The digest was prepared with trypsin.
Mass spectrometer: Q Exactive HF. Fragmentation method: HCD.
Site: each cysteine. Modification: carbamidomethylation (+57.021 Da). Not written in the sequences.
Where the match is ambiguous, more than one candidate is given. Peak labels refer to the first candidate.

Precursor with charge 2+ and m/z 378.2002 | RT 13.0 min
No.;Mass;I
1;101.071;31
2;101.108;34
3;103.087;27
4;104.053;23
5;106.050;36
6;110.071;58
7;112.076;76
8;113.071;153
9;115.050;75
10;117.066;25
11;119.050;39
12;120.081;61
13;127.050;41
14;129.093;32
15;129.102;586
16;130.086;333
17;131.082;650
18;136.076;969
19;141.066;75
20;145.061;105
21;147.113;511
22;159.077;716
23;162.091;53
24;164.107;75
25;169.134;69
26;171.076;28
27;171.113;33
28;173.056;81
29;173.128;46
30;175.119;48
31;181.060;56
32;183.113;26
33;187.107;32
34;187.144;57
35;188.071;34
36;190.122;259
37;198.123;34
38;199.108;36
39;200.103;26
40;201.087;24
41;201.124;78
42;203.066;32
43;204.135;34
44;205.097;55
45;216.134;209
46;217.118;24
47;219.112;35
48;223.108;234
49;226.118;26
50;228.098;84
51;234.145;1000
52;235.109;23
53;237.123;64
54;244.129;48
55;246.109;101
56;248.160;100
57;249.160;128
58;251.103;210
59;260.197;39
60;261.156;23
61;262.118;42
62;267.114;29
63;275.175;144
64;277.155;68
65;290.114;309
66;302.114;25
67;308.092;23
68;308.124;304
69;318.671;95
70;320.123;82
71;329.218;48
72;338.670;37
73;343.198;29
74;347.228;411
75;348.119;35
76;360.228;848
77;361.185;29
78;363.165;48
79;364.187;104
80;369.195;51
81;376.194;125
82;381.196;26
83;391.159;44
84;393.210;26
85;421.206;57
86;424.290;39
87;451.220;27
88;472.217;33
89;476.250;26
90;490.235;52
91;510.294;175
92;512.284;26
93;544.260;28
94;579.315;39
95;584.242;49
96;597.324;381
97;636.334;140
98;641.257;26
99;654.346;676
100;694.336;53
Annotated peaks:
* 101.108 = imm(K)
* 117.066 = internal GS-CO
* 127.050 = internal GS-H2O
* 129.102 = y1-H2O
* 130.086 = y1-NH3
* 131.082 = a2
* 136.076 = imm(Y)
* 141.066 = b2-H2O
* 145.061 = internal GS
* 147.113 = y1
* 159.077 = b2
* 173.128 = internal LS-CO
* 183.113 = internal LS-H2O
* 201.124 = internal LS
* 216.134 = y2-H2O
* 217.118 = y2-NH3
* 223.108 = internal SY-CO
* 228.098 = b3-H2O
* 234.145 = y2
* 246.109 = b3
* 249.160 = internal YL-CO
* 251.103 = internal SY
* 277.155 = internal YL
* 290.114 = internal GSY-H2O
* 308.124 = internal GSY
* 318.671 = y6-H2O++
* 329.218 = y3-H2O
* 347.228 = y3
* 364.187 = internal SYL
* 369.195 = prec-H2O++
* 391.159 = b4-H2O
* 421.206 = internal GSYL
* 451.220 = internal SYLS
* 510.294 = y4
* 579.315 = y5-H2O
* 597.324 = y5
* 636.334 = y6-H2O
* 654.346 = y6
Proposed sequence: TGSYLSK
Estimated confidence: 99%
Formula: C33H54N8O12; Calculated monoisotopic mass: 754.3861 Da; Error: -0.4 ppm; Matched intensity: 70%; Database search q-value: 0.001; Precursor neutral mass: 754.386 Da